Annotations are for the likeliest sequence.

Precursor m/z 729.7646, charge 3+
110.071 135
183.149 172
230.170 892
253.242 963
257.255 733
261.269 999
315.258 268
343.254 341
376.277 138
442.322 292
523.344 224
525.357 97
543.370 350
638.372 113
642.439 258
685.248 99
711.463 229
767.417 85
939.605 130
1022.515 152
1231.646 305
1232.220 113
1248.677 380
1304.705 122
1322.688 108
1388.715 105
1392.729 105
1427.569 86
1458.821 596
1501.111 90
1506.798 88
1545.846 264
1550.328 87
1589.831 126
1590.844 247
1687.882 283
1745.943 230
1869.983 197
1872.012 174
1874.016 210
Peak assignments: 376.277 is y1, 523.344 is y2, 638.372 is y3, 767.417 is y4, 1248.677 is y8, 1458.821 is y10, 1545.846 is y11, 343.254 is b1, 442.322 is b2, 543.370 is b3, 642.439 is b4, 939.605 is b7, 1231.646 is y8-NH3, 525.357 is b3-H2O, 711.463 is b5-H2O, 315.258 is a1, 230.170 is intact tag
Suggested sequence: (+229.16)-LVTVSPIPIDREDFK(+229.16) (confidence 99%)
Modified residues: a TMT 6/10/11-plex tag on the N-terminus and a TMT 6/10/11-plex tag on K15
Molecular formula: C95[13C]8H169N21[15N]2O28
Theoretical neutral mass: 2186.2717 Da
Intensity explained: 47%
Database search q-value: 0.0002

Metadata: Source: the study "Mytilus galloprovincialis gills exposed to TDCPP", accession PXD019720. Derived from Mytilus galloprovincialis. The sample: run type: fraction series; material: gills; mixed conditions: control, solvent control (acetone) and TDCPP 10 µg/L at 7 and 28 days; extract: high pH reversed-phase peptide fraction; fraction: fraction 6. Digestion was done with trypsin. These spectra were measured on LTQ Orbitrap Elite.